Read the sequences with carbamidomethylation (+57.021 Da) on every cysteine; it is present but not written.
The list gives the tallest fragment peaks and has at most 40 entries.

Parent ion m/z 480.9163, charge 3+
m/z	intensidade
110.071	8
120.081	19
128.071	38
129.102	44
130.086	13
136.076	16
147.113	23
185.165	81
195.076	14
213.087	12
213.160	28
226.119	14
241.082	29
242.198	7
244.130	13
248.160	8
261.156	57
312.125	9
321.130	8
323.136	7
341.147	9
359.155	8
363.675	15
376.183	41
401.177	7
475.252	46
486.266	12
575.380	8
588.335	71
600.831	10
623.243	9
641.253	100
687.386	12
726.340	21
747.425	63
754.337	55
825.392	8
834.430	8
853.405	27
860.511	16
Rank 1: (pyro)-QEDERIVLVDNK, 0.99
Molecular formula: C61H101N17O23
Precursor mass error: +1.0 ppm
Cleavages seen: 8 of 11
Protein: Immunoglobulin J chain (JCHAIN, P01591)
Protein positions: 23-34
Protein's organism: Homo sapiens
Marked peaks: 641.253 b5, 185.165 int IV-CO, 588.335 y5, 261.156 y2, 754.337 b6, 475.252 y4, 129.102 y1-H2O, 376.183 y3, 241.082 b2, 213.160 int IV, 853.405 b7, 147.113 y1, 726.340 a6, 244.130 y2-NH3, 130.086 y1-NH3, 213.087 a2, 600.831 y10^2+, 623.243 b5-H2O, 312.125 b5-H2O^2+, 359.155 y3-NH3, 321.130 b5^2+, 401.177 int DER

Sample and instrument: The sample was prepared from Homo sapiens. Recorded for this sample: material: colorectal tissue, microdissected cells (FFPE); clinical group: normal mucosa. The technique used to fragment the peptides was HCD.